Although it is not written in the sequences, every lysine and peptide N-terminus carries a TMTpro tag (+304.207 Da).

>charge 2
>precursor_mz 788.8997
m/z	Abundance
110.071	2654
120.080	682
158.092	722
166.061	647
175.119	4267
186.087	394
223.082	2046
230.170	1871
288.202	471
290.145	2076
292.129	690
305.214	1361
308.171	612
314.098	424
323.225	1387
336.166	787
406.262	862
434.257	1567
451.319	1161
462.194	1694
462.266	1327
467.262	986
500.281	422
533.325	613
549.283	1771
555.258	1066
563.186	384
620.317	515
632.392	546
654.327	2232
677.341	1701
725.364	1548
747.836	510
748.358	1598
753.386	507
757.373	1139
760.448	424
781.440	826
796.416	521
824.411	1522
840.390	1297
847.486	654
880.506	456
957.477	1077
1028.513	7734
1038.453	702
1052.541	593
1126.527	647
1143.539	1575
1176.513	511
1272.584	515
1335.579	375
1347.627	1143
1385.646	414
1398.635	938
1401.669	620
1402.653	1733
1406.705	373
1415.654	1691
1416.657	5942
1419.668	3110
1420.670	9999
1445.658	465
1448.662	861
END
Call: EDAGFTW[Trp->Kynurenin]SSLR
Posterior probability: 90%
Mods: oxidation to kynurenine on W7
Calculated monoisotopic mass: 1575.7854 Da
Share of listed intensity explained: 31%
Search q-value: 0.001
Organism: Mus musculus
Measured neutral mass: 1575.785 Da
Residues the ladder does not order: T6-W7
Labelled peaks: 175.12 [y1]; 288.20 [y2]; 462.27 [y4]; 753.39 [y6]; 957.48 [y8]; 1028.51 [y9]; 1143.54 [y10]; 434.26 [b1]; 549.28 [b2]; 620.32 [b3]; 677.34 [b4]; 824.41 [b5]; 158.09 [y1-17]; 406.26 [a1]; 796.42 [a5]; 120.08 [immonium F]; 305.21 [cleaved tag]

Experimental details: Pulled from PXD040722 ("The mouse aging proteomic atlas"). Origin (species): Mus musculus. The sample: strain: C57BL/6J; genotype: wild type; mixed in run: ages 6, 15, 24 and 30 months. The protein sample was treated with trypsin for digestion. Data acquired on Orbitrap Fusion Lumos.